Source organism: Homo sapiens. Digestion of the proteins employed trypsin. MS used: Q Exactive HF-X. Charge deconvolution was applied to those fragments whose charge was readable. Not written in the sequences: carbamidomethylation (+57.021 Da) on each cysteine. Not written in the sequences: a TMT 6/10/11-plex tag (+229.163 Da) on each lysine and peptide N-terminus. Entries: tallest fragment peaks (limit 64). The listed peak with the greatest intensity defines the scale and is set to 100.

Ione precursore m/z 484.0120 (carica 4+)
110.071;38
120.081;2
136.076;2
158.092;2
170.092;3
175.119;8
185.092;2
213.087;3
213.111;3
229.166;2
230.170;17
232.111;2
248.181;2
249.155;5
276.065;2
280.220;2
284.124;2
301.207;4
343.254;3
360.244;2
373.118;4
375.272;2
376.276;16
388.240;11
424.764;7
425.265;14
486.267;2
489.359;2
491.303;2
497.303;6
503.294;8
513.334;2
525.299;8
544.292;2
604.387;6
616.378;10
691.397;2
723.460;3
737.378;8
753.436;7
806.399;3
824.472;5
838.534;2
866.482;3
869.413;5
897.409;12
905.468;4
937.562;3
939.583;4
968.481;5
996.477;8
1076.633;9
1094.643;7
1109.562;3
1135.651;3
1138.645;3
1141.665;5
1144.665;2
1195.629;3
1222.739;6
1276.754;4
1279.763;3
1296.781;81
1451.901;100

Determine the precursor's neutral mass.
It is 1932.019 Da, since (m/z − 1.00728) × 4 gives that value.

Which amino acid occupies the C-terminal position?
R, arginine.

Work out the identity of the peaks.
110.071 immonium H
230.170 whole tag
897.409 b6+
388.240 b2+
616.378 y5+
525.299 b3+
503.294 y4+
175.119 y1+
737.378 b5+
996.477 b7+
753.436 y6+
497.303 a3+
869.413 a6+
824.472 y7+
968.481 a7+
301.207 b1+
373.118 int(PDC)
937.562 y8+
1109.562 b8+
486.267 y4-NH3+
158.092 y1-NH3+
360.244 a2+

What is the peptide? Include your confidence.
1. ASHPDCVLAHLNTLR [very high]

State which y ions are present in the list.
y1, y4, y5, y6, y7 and y8.